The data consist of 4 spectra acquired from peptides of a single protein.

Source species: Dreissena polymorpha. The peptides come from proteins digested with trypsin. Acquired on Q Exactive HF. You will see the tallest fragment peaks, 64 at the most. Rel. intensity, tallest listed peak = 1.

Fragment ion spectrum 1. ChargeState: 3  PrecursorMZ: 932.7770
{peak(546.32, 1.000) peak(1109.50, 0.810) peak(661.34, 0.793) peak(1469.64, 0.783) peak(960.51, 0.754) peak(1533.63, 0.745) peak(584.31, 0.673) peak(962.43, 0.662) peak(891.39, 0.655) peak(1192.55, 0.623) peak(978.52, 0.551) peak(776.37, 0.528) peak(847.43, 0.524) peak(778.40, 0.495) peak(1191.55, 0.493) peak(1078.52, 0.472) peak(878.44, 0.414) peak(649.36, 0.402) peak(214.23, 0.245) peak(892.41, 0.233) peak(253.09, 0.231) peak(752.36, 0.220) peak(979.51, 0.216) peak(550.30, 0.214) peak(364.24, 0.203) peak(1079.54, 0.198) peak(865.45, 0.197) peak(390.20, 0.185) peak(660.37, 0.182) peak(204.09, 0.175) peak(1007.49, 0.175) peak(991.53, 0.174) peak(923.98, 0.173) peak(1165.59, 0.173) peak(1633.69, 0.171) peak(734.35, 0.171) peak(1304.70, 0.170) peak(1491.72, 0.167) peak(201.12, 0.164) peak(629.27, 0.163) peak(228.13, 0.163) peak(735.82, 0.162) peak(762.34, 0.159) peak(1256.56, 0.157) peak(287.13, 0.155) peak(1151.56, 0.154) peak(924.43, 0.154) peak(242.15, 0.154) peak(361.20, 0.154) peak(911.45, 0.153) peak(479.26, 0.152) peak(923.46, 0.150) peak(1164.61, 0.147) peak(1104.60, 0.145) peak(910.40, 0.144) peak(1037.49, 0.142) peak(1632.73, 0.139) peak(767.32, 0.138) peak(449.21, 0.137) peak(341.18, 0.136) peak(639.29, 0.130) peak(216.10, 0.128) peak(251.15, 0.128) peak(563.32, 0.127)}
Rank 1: ILHDAVESLWVGGYM(ox)FADDDGKWR (99%)
Peaks accounted for:
{peak(546.32, 1.000)[y4] peak(1109.50, 0.810)[y9] peak(661.34, 0.793)[y5] peak(1469.64, 0.783)[y13-CH4SO] peak(960.51, 0.754)[b9-H2O] peak(1533.63, 0.745)[y13] peak(584.31, 0.673)[none] peak(962.43, 0.662)[y8] peak(891.39, 0.655)[y7] peak(1192.55, 0.623)[y10-CH4SO] peak(978.52, 0.551)[b9] peak(776.37, 0.528)[y6] peak(847.43, 0.524)[b8-H2O] peak(778.40, 0.495)[b7] peak(1191.55, 0.493)[none] peak(1078.52, 0.472)[none] peak(878.44, 0.414)[none] peak(649.36, 0.402)[b6] peak(214.23, 0.245)[none] peak(892.41, 0.233)[none] peak(253.09, 0.231)[internal HD] peak(752.36, 0.220)[none] peak(979.51, 0.216)[none] peak(550.30, 0.214)[b5] peak(364.24, 0.203)[b3] peak(1079.54, 0.198)[none] peak(865.45, 0.197)[b8] peak(390.20, 0.185)[none] peak(660.37, 0.182)[none] peak(204.09, 0.175)[none] peak(1007.49, 0.175)[none] peak(991.53, 0.174)[none] peak(923.98, 0.173)[none] peak(1165.59, 0.173)[none] peak(1633.69, 0.171)[none] peak(734.35, 0.171)[none] peak(1304.70, 0.170)[none] peak(1491.72, 0.167)[none] peak(201.12, 0.164)[internal SL] peak(629.27, 0.163)[none] peak(228.13, 0.163)[none] peak(735.82, 0.162)[none] peak(762.34, 0.159)[none] peak(1256.56, 0.157)[y10] peak(287.13, 0.155)[none] peak(1151.56, 0.154)[none] peak(924.43, 0.154)[none] peak(242.15, 0.154)[none] peak(361.20, 0.154)[y2] peak(911.45, 0.153)[parent-CH4SO 3+] peak(479.26, 0.152)[b4] peak(923.46, 0.150)[none] peak(1164.61, 0.147)[b10] peak(1104.60, 0.145)[none] peak(910.40, 0.144)[none] peak(1037.49, 0.142)[none] peak(1632.73, 0.139)[y14] peak(767.32, 0.138)[y13 2+] peak(449.21, 0.137)[none] peak(341.18, 0.136)[none] peak(639.29, 0.130)[none] peak(216.10, 0.128)[none] peak(251.15, 0.128)[internal LH] peak(563.32, 0.127)[none]}

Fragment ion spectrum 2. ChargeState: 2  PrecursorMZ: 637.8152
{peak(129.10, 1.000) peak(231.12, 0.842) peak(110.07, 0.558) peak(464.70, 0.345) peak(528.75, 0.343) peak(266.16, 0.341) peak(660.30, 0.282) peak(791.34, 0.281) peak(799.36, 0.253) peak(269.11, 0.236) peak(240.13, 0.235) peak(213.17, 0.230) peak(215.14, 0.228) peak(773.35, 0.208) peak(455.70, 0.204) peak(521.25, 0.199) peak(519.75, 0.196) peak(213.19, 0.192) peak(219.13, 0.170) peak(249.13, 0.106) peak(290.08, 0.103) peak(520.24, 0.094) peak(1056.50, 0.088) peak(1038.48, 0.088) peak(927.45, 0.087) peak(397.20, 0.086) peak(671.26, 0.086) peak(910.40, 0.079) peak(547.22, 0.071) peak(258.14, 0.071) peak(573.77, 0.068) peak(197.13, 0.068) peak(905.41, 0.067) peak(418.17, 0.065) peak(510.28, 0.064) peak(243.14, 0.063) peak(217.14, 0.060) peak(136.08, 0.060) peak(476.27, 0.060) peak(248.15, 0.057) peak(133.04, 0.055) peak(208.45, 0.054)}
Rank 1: KHMLC(cam)EKEIS (99%)
Peaks accounted for:
{peak(129.10, 1.000)[none] peak(231.12, 0.842)[none] peak(110.07, 0.558)[immonium H] peak(464.70, 0.345)[none] peak(528.75, 0.343)[b8 2+] peak(266.16, 0.341)[b2] peak(660.30, 0.282)[none] peak(791.34, 0.281)[none] peak(799.36, 0.253)[b6] peak(269.11, 0.236)[none] peak(240.13, 0.235)[none] peak(213.17, 0.230)[none] peak(215.14, 0.228)[none] peak(773.35, 0.208)[none] peak(455.70, 0.204)[none] peak(521.25, 0.199)[none] peak(519.75, 0.196)[b8-H2O 2+] peak(213.19, 0.192)[none] peak(219.13, 0.170)[y2] peak(249.13, 0.106)[b2-NH3] peak(290.08, 0.103)[none] peak(520.24, 0.094)[b8-NH3 2+] peak(1056.50, 0.088)[b8] peak(1038.48, 0.088)[b8-H2O] peak(927.45, 0.087)[b7] peak(397.20, 0.086)[b3] peak(671.26, 0.086)[none] peak(910.40, 0.079)[none] peak(547.22, 0.071)[internal C(cam)EKE] peak(258.14, 0.071)[none] peak(573.77, 0.068)[y9 2+] peak(197.13, 0.068)[none] peak(905.41, 0.067)[none] peak(418.17, 0.065)[internal C(cam)EK] peak(510.28, 0.064)[b4] peak(243.14, 0.063)[none] peak(217.14, 0.060)[none] peak(136.08, 0.060)[none] peak(476.27, 0.060)[y4] peak(248.15, 0.057)[b2-H2O] peak(133.04, 0.055)[immonium C(cam)] peak(208.45, 0.054)[none]}

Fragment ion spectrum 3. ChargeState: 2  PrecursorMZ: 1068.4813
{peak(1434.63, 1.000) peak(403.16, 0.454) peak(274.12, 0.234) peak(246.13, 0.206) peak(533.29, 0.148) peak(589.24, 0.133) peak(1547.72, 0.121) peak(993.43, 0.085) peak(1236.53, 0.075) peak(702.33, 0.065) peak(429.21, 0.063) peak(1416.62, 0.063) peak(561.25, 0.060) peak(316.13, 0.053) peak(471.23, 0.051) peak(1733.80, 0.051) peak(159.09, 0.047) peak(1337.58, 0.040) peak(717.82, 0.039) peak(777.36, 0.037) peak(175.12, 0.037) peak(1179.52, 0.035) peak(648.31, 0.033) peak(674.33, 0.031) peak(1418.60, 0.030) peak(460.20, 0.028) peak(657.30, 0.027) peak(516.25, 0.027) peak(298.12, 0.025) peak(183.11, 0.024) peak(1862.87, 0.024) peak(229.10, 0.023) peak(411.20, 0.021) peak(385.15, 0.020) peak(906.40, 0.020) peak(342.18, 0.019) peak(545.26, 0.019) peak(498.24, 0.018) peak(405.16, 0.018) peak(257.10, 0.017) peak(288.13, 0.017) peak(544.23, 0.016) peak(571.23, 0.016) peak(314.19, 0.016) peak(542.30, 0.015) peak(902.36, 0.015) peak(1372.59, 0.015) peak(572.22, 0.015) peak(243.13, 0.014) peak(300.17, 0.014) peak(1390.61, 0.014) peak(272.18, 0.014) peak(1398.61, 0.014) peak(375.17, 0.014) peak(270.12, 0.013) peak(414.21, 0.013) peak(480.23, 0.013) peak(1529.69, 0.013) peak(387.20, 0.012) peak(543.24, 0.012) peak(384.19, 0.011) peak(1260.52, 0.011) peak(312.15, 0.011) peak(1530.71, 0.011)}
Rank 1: C(cam)LEWLPTGWSEEDC(cam)VVR (99%)
Peaks accounted for:
{peak(1434.63, 1.000)[y12] peak(403.16, 0.454)[b3] peak(274.12, 0.234)[b2] peak(246.13, 0.206)[a2] peak(533.29, 0.148)[y4] peak(589.24, 0.133)[b4] peak(1547.72, 0.121)[y13] peak(993.43, 0.085)[y8] peak(1236.53, 0.075)[y10] peak(702.33, 0.065)[b5] peak(429.21, 0.063)[internal LEW] peak(1416.62, 0.063)[y12-H2O] peak(561.25, 0.060)[a4] peak(316.13, 0.053)[internal EW] peak(471.23, 0.051)[none] peak(1733.80, 0.051)[y14] peak(159.09, 0.047)[immonium W] peak(1337.58, 0.040)[y11] peak(717.82, 0.039)[y12 2+] peak(777.36, 0.037)[y6] peak(175.12, 0.037)[y1] peak(1179.52, 0.035)[y9] peak(648.31, 0.033)[y5] peak(674.33, 0.031)[a5] peak(1418.60, 0.030)[none] peak(460.20, 0.028)[none] peak(657.30, 0.027)[none] peak(516.25, 0.027)[none] peak(298.12, 0.025)[internal EW-H2O] peak(183.11, 0.024)[none] peak(1862.87, 0.024)[none] peak(229.10, 0.023)[none] peak(411.20, 0.021)[internal LEW-H2O] peak(385.15, 0.020)[b3-H2O] peak(906.40, 0.020)[y7] peak(342.18, 0.019)[none] peak(545.26, 0.019)[none] peak(498.24, 0.018)[none] peak(405.16, 0.018)[none] peak(257.10, 0.017)[none] peak(288.13, 0.017)[internal EW-CO] peak(544.23, 0.016)[none] peak(571.23, 0.016)[b4-H2O] peak(314.19, 0.016)[none] peak(542.30, 0.015)[internal LEWL] peak(902.36, 0.015)[none] peak(1372.59, 0.015)[none] peak(572.22, 0.015)[none] peak(243.13, 0.014)[internal LE] peak(300.17, 0.014)[internal WL] peak(1390.61, 0.014)[none] peak(272.18, 0.014)[internal WL-CO] peak(1398.61, 0.014)[none] peak(375.17, 0.014)[a3] peak(270.12, 0.013)[none] peak(414.21, 0.013)[none] peak(480.23, 0.013)[none] peak(1529.69, 0.013)[none] peak(387.20, 0.012)[none] peak(543.24, 0.012)[none] peak(384.19, 0.011)[none] peak(1260.52, 0.011)[none] peak(312.15, 0.011)[none] peak(1530.71, 0.011)[none]}

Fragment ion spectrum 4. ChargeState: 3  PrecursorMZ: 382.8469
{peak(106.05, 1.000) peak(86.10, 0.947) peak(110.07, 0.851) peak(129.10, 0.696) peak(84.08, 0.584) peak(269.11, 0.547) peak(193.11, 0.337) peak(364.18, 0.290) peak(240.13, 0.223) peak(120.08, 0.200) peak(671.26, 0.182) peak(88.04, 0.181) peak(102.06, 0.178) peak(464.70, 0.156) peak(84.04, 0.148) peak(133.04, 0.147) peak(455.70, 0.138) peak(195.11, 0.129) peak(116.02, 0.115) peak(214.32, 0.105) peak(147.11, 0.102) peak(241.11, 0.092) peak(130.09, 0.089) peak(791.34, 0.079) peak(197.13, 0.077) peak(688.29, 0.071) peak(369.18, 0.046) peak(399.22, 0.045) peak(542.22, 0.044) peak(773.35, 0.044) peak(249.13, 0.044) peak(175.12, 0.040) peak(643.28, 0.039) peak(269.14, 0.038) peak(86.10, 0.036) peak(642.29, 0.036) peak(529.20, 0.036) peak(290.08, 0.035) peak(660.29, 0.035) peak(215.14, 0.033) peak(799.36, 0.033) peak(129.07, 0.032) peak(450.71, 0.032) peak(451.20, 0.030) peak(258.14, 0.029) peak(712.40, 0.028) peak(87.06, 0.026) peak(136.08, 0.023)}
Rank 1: HMLC(cam)EKEIS (99%)
Peaks accounted for:
{peak(106.05, 1.000)[y1] peak(86.10, 0.947)[immonium L/I] peak(110.07, 0.851)[immonium H] peak(129.10, 0.696)[none] peak(84.08, 0.584)[immonium K-NH3] peak(269.11, 0.547)[b2] peak(193.11, 0.337)[none] peak(364.18, 0.290)[b3-H2O] peak(240.13, 0.223)[internal EK-H2O] peak(120.08, 0.200)[none] peak(671.26, 0.182)[b5] peak(88.04, 0.181)[y1-H2O] peak(102.06, 0.178)[immonium E] peak(464.70, 0.156)[b7 2+] peak(84.04, 0.148)[immonium E-H2O] peak(133.04, 0.147)[immonium C(cam)] peak(455.70, 0.138)[b7-H2O 2+] peak(195.11, 0.129)[none] peak(116.02, 0.115)[none] peak(214.32, 0.105)[none] peak(147.11, 0.102)[none] peak(241.11, 0.092)[a2] peak(130.09, 0.089)[none] peak(791.34, 0.079)[none] peak(197.13, 0.077)[none] peak(688.29, 0.071)[none] peak(369.18, 0.046)[none] peak(399.22, 0.045)[none] peak(542.22, 0.044)[b4] peak(773.35, 0.044)[none] peak(249.13, 0.044)[none] peak(175.12, 0.040)[none] peak(643.28, 0.039)[none] peak(269.14, 0.038)[none] peak(86.10, 0.036)[none] peak(642.29, 0.036)[none] peak(529.20, 0.036)[none] peak(290.08, 0.035)[internal C(cam)E] peak(660.29, 0.035)[none] peak(215.14, 0.033)[none] peak(799.36, 0.033)[b6] peak(129.07, 0.032)[none] peak(450.71, 0.032)[none] peak(451.20, 0.030)[none] peak(258.14, 0.029)[internal EK] peak(712.40, 0.028)[none] peak(87.06, 0.026)[none] peak(136.08, 0.023)[none]}

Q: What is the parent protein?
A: C-type lectin domain-containing protein (DPMN_120868, A0A9D4GPR0).

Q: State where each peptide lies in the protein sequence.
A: ILHDAVESLWVGGYMFADDDGKWR (142-165), CLEWLPTGWSEEDCVVR (192-208), KHMLCEKEIS (209-218), HMLCEKEIS (210-218).

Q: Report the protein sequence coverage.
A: Coverage by residue: 51 of 218 (23%).